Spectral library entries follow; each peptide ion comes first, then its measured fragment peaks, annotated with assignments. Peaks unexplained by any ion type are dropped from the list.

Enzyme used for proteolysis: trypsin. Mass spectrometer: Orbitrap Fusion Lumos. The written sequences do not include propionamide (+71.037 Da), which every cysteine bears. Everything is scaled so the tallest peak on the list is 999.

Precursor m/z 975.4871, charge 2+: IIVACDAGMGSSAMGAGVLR
"175.120","186" y1+
"199.181","489" a2+
"227.176","788" b2+
"290.083","234" internal CD
"326.244","350" b3+
"361.119","245" internal ACD
"444.295","210" y4+
"572.359","192" y6+
"861.461","256" y9+
"948.496","348" y10+
"1005.514","912" y11+
"1136.548","291" y12+
"1193.579","999" y13+
"1264.617","834" y14+
"1379.645","710" y15+
"1553.688","524" y16+
"1624.711","590" y17+
Conf.: near certain, 99%

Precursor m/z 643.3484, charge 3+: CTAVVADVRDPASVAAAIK
"129.103","264" y1-H2O+
"130.087","168" y1-NH3+
"147.059","424" a1+
"147.113","359" y1+
"242.151","110" internal VAA
"248.108","469" a2+
"258.092","197" b2-H2O+
"260.198","263" y2+
"270.181","114" internal AVV
"276.102","464" b2+
"329.129","403" b3-H2O+
"347.139","468" b3+
"473.312","154" y5+
"599.352","916" y12++
"656.867","180" y13++
"692.384","469" y14++
"741.921","516" y15++
"791.453","482" y16++
"826.973","999" y17++
"877.498","210" y18++
"877.993","297" y18++ isotope
Conf.: near certain, 99%

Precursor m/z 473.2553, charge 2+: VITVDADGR
"158.092","47" y1-NH3+
"173.128","127" internal TV-CO
"175.119","114" y1+
"185.164","669" a2+
"201.123","67" internal TV
"213.160","209" b2+
"215.137","42" internal IT
"232.140","306" y2+
"296.197","97" b3-H2O+
"314.209","59" b3+
"418.205","176" y4+
"516.209","44" y5-NH3+
"533.233","330" y5+
"632.302","178" y6+
"733.350","999" y7+
"846.430","66" y8+
Conf.: near certain, 99%

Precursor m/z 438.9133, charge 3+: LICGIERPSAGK
"129.102","383" y1-H2O+
"130.086","182" y1-NH3+
"147.113","245" y1+
"186.124","70" y2-H2O+
"199.181","999" a2+
"204.134","245" y2+
"227.175","72" b2+
"275.172","61" y3+
"345.160","162" internal ICG
"457.757","301" y9++
"536.272","184" y10-NH3++
"544.781","659" y10++
"615.358","130" y6+
"726.382","86" y7-H2O+
"744.403","319" y7+
"914.503","451" y9+
"1088.548","80" y10+
Conf.: near certain, 99%

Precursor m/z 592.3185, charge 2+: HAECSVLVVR
"175.119","181" y1+
"181.109","360" a2+
"209.104","779" b2+
"257.161","48" y2-NH3+
"274.188","48" y2+
"320.137","224" b3-H2O+
"338.147","106" b3+
"356.232","17" y3-NH3+
"373.258","39" y3+
"484.196","26" a4+
"486.339","61" y4+
"512.193","33" b4+
"583.313","147" parent-H2O++
"585.410","62" y5+
"672.442","149" y6+
"680.282","23" b6-H2O+
"698.299","33" b6+
"811.378","62" b7+
"846.488","428" y7+
"910.456","49" b8+
"957.521","59" y8-H2O+
"975.529","999" y8+
"1028.555","19" y9-H2O+
"1046.566","945" y9+
Conf.: near certain, 99%